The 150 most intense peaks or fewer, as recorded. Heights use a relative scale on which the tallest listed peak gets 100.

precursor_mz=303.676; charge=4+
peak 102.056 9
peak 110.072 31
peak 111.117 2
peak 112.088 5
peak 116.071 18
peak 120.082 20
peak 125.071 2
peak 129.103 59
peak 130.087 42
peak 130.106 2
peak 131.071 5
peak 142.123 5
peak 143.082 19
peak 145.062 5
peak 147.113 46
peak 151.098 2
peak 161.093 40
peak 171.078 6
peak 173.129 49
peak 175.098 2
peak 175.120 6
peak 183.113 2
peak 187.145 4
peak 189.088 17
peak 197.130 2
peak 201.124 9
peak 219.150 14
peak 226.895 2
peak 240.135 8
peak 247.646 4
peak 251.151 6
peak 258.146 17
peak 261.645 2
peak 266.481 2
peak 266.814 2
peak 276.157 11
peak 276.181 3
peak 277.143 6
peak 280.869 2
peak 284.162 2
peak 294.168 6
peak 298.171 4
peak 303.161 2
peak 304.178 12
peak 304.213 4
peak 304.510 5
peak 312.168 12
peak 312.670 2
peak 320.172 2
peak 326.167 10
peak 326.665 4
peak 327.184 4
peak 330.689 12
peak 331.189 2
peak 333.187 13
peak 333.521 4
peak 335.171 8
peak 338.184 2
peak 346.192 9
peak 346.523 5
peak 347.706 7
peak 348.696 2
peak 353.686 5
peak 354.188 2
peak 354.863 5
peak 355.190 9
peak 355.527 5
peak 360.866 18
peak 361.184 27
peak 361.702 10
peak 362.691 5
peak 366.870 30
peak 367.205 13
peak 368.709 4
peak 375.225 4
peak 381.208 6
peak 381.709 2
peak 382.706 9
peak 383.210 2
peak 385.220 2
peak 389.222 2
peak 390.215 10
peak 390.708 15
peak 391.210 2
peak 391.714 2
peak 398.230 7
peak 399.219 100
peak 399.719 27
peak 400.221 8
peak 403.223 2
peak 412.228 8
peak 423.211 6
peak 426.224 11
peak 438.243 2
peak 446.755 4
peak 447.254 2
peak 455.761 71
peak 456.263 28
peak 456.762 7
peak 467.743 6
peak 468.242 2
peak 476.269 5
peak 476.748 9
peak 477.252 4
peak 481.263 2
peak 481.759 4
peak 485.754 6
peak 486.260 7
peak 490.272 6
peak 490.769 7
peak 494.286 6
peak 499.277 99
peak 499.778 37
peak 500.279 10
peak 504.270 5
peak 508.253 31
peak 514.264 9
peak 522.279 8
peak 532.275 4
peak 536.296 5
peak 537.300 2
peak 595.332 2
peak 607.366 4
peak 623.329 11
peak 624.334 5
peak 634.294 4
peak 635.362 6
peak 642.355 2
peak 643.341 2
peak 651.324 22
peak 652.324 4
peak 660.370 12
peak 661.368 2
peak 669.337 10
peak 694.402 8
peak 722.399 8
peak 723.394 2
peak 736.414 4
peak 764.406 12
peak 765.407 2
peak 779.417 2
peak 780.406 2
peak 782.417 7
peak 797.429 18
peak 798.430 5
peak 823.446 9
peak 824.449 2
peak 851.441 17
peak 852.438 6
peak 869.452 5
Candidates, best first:
#1 ITSLHREVEK 99%
Modifications: none; Explained intensity: 63%; Protein match: Nuclear pore glycoprotein p62 (NUP62, P37198); Protein positions: 372-381; Observed mass: 1210.675 Da; Residues the ladder does not order: none
Peaks accounted for:
147.113  y1
276.157  y2
375.225  y3
504.270  y4
660.370  y5
330.689  y5 2+
797.429  y6
399.219  y6 2+
266.481  y6 3+
455.761  y7 2+
499.277  y8 2+
333.187  y8 3+
366.870  y9 3+
129.103  y1-H2O
130.087  y1-NH3
258.146  y2-H2O
486.260  y4-H2O
642.355  y5-H2O
643.341  y5-NH3
779.417  y6-H2O
780.406  y6-NH3
390.215  y6-H2O 2+
390.708  y6-NH3 2+
446.755  y7-H2O 2+
490.272  y8-H2O 2+
490.769  y8-NH3 2+
197.130  b2-H2O
284.162  b3-H2O
187.145  a2
161.093  internal TS-CO
171.078  internal TS-H2O
173.129  internal SL-CO
183.113  internal SL-H2O
189.088  internal TS
201.124  internal SL
251.151  internal LH
294.168  internal HR
320.172  internal SLH-H2O
338.184  internal SLH
385.220  internal REV
423.211  internal HRE
494.286  internal SLHR
514.264  internal REVE
522.279  internal HREV
536.296  internal LHRE
102.056  E immonium
110.072  H immonium
112.088  R-NH3 immonium
130.106  y1-H2O isotope
331.189  y5 2+ isotope
333.521  y8 3+ isotope
367.205  y9 3+ isotope
391.210  y6-NH3 2+ isotope
391.714  y6-NH3 2+ 2nd isotope
399.719  y6 2+ isotope
400.221  y6 2+ 2nd isotope
447.254  y7-H2O 2+ isotope
456.263  y7 2+ isotope
456.762  y7 2+ 2nd isotope
499.778  y8 2+ isotope
500.279  y8 2+ 2nd isotope
537.300  internal LHRE isotope
661.368  y5 isotope
798.430  y6 isotope

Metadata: Sample source (organism): Homo sapiens. Recorded for this sample: method: Q Exactive, LC-MS/MS. Proteins were proteolysed with trypsin. Spectra were acquired by HCD fragmentation.